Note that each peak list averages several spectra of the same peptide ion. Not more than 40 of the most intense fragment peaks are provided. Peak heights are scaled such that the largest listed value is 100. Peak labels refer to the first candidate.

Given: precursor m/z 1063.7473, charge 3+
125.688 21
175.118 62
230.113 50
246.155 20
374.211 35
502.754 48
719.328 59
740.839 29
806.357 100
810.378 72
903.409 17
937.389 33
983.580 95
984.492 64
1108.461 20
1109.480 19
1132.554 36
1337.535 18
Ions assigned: 175.118 y1 +R; 246.155 y2 +A; 374.211 y3 +Q; 719.328 y6 +SEE; 806.357 y7 +S; 937.389 y8 +M; 1108.461 y10 +GN; 1337.535 y13 +GGN(+0.98); 230.113 internal AGT; 1109.480 y10 iso1
Peptide call: N(+0.98)ASNDGSEGMLGAGTGMDAN(+0.98)GGN(+0.98)GNMSSEEQAR
Conf.: weak, 40%
Runners-up: NASN(+0.98)DGSEGMLGAGTGMDAN(+0.98)GGN(+0.98)GNMSSEEQAR (very weak, 35%); N(+0.98)ASN(+0.98)DGSEGMLGAGTGMDANGGN(+0.98)GNMSSEEQAR (very weak, 10%)
The site of the modification is ambiguous.
Protein's organism: Escherichia coli

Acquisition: Organism(s): Escherichia coli. MS/MS fragmentation: HCD.